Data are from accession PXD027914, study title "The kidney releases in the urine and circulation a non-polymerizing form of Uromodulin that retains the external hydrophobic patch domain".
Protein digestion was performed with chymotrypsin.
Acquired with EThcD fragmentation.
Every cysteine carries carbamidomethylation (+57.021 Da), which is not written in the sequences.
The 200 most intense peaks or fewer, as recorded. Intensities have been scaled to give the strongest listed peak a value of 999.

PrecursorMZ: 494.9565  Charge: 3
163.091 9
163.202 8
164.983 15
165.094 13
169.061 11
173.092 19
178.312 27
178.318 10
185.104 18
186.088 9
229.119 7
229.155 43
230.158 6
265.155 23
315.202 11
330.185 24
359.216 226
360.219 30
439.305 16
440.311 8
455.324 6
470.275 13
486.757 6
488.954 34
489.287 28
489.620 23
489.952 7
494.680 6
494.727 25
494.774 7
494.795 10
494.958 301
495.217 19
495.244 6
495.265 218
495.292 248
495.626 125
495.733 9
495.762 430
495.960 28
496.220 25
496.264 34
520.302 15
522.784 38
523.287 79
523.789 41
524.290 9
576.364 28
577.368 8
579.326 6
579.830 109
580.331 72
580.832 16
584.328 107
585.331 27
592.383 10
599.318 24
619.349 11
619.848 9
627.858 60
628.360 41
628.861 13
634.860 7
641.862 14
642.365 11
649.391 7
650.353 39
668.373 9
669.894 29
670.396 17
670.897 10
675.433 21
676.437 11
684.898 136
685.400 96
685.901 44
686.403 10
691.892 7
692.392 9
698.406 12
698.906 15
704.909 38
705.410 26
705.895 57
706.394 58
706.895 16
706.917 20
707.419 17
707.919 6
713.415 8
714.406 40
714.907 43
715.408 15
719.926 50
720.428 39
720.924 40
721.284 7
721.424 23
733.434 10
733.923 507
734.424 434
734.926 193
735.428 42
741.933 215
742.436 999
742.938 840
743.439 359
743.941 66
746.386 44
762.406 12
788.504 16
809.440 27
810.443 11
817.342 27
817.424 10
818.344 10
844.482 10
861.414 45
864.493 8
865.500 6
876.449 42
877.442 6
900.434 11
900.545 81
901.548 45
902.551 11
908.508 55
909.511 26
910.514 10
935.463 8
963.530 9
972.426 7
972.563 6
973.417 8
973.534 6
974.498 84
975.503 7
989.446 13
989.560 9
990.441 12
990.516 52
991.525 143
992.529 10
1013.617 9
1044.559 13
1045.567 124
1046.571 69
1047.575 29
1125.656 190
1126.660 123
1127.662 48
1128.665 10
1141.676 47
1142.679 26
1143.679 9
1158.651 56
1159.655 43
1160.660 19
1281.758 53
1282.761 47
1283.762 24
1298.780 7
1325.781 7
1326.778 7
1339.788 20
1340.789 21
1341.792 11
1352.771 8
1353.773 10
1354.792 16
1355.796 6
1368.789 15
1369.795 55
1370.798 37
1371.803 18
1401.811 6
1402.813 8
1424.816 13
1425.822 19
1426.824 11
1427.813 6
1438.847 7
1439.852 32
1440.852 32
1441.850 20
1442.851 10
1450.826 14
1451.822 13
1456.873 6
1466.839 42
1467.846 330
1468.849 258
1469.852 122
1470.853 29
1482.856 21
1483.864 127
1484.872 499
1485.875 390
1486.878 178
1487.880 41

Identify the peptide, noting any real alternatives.
QGRQPQPVHLLPL
Match confidence: high

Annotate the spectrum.
- 169.061: b_2-17
- 186.088: b_2
- 229.155: y_2
- 230.158: y_2 isotope
- 359.216: c_3
- 360.219: c_3 isotope
- 439.305: z_4
- 440.311: z_4+1
- 455.324: y_4
- 488.954: p-18^3
- 489.287: p-18^3 isotope
- 489.620: p-18^3 2nd isotope
- 489.952: p-18^3 3rd isotope
- 494.958: p^3
- 523.287: c_9^2
- 523.789: c_9^2 isotope
- 524.290: c_9^2 2nd isotope
- 576.364: z_5
- 577.368: z_5+1
- 579.830: c_10^2
- 580.331: c_10^2 isotope
- 580.832: c_10^2 2nd isotope
- 584.328: c_5
- 585.331: c_5 isotope
- 592.383: y_5
- 619.349: b_11-17^2
- 619.848: b_11-17^2 isotope
- 627.858: b_11^2
- 628.360: b_11^2 isotope
- 628.861: b_11^2 2nd isotope
- 649.391: y_11^2
- 669.894: z_12^2
- 670.396: z_12^2 isotope
- 670.897: z_12^2 2nd isotope
- 675.433: z_6
- 676.437: z_6+1
- 684.898: c_12^2
- 685.400: c_12^2 isotope
- 685.901: c_12^2 2nd isotope
- 686.403: c_12^2 3rd isotope
- 741.933: p^2
- 788.504: y_7
- 809.440: c_7
- 810.443: c_7 isotope
- 900.545: z_8
- 901.548: z_8+1
- 902.551: z_8+1 isotope
- 908.508: c_8
- 909.511: c_8 isotope
- 910.514: c_8 2nd isotope
- 1013.617: y_9
- 1044.559: c_9-1
- 1045.567: c_9
- 1046.571: c_9 isotope
- 1047.575: c_9 2nd isotope
- 1125.656: z_10
- 1126.660: z_10+1
- 1127.662: z_10+1 isotope
- 1128.665: z_10+1 2nd isotope
- 1141.676: y_10
- 1142.679: y_10 isotope
- 1143.679: y_10 2nd isotope
- 1158.651: c_10
- 1159.655: c_10 isotope
- 1160.660: c_10 2nd isotope
- 1281.758: z_11
- 1282.761: z_11+1
- 1283.762: z_11+1 isotope
- 1339.788: z_12+1
- 1340.789: z_12+1 isotope
- 1341.792: z_12+1 2nd isotope
- 1354.792: y_12
- 1355.796: y_12 isotope
- 1368.789: c_12
- 1482.856: p

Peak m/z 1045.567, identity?
Peak m/z 1045.567 -> c_9: the first 9 residues (QGRQPQPVH), charge 1+.

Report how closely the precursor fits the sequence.
The deviation from the calculated m/z of 494.9562 is +0.7 ppm.

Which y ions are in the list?
y2, y4, y5, y7, y9, y10, y11 and y12.

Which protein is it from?
Phosphatidylcholine-sterol acyltransferase (LCAT, P04180), residues 384 to 396.